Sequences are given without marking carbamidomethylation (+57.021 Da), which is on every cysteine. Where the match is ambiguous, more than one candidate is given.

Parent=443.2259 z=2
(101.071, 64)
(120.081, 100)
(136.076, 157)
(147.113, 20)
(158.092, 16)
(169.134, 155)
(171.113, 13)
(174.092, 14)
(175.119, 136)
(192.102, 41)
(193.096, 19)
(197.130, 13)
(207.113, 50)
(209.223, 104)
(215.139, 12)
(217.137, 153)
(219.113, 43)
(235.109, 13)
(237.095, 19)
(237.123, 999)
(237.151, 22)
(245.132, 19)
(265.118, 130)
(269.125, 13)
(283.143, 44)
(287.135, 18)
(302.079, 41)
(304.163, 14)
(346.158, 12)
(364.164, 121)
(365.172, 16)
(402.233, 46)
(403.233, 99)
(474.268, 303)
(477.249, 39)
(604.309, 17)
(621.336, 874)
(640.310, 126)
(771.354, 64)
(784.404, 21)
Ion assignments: y1 (175.119) | y2 (304.163) | y3 (403.233) | y4 (474.268) | y5 (621.336) | y6 (784.404) | b2 (265.118) | y1-NH3 (158.092) | y2-NH3 (287.135) | y5-NH3 (604.309) | a2 (237.123) | int AV (171.113) | int FA (219.113) | imm(F) (120.081) | imm(Y) (136.076)
Best hit: TYFAVER (99%)
Modified residues: none; Formula: C41H60N10O12; Monoisotopic mass: 884.4392 Da; Mass error: -2.2 ppm; Explained intensity: 70%; Cleavages seen: 6 of 6; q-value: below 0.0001; Taxon: Liquorilactobacillus hordei; Order not shown by the fragments: none

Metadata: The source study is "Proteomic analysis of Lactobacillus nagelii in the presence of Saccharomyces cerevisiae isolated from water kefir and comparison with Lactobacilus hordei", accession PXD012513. Sample details: organism: Liquorilactobacillus hordei; strain: TMW 1.1822; material: whole culture cells; treatment: none (single culture); time: 10 hour; medium: water kefir medium. The digestion used trypsin. Instrument: Q Exactive HF (fragmentation by HCD).